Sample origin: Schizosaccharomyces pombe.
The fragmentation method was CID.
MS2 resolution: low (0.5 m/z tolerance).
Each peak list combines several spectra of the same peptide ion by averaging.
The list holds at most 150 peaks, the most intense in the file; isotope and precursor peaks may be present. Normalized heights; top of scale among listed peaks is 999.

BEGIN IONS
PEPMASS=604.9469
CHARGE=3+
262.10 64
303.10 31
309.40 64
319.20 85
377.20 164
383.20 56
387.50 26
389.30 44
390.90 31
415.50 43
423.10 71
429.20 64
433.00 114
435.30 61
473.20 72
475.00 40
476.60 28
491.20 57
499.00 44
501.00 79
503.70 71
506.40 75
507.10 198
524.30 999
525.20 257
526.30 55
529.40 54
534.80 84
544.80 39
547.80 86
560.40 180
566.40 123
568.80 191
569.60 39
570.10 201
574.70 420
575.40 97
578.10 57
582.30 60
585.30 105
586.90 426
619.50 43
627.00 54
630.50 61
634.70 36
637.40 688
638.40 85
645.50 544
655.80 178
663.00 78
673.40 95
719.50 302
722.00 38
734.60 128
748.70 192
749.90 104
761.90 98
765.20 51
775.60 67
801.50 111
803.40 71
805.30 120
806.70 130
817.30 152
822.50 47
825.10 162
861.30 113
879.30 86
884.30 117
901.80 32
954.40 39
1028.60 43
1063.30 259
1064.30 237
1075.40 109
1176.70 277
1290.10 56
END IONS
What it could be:
1. YVC(+57.02)QYFSDIIFDSR - very strong, 99%
Mods: carbamidomethylation on C3
Cleavages seen: 6 of 13
Protein match: Sister chromatid cohesion protein pds5 (pds5, Q9HFF5)
Position in protein: 232-245
Protein's organism: Schizosaccharomyces pombe
Stretches of unproven order: Y1-C3, Q4-F6, S7-I9, S13-R14
Fragment assignments:
mz,ion
524.30,y4
637.40,y5
645.50,b10++
525.20,y4 isotope
377.20,y3
861.30,b6
638.40,y5 isotope
319.20,y5++
423.10,b3
262.10,y2